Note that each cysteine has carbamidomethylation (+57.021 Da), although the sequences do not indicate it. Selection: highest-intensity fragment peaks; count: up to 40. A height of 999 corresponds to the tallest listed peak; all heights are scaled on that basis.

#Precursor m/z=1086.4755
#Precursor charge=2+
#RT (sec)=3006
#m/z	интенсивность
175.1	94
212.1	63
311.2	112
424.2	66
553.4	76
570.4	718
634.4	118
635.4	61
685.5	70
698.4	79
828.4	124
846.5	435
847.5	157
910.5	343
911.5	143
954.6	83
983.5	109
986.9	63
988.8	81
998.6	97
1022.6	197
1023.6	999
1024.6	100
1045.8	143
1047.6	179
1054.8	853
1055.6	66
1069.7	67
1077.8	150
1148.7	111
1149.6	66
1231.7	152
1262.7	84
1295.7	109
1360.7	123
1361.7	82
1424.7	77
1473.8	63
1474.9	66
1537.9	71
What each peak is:
- y1, 175.1
- y6, 698.4
- y8, 910.5
- y9, 1047.6
- y10, 1148.7
- y11, 1295.7
- y12, 1424.7
- y13, 1537.9
- b6, 635.4
- b9, 1024.6
- b11, 1262.7
- b13, 1474.9
- precursor-H2O(2+), 1077.8
- y8 13C, 911.5
- y10 13C, 1149.6
What it could be:
1. LSM(ox)GTELEFTHPDM(ox)SSAMR: low
2. LSM(ox)GTELEFTHPDMSSAM(ox)R: low
Positional isomers that this scan does not fully resolve.
Source protein: Eukaryotic porin, putative (TGME49_218280, A0A125YIH2) | Protein positions: 382-400 | Precursor neutral mass: 2170.936 Da

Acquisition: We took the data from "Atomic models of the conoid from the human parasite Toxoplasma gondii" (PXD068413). Species sampled: Toxoplasma gondii. Protease: trypsin. The spectra were recorded on Orbitrap Eclipse. Fragments were measured at unit resolution, so match them within 0.5 m/z.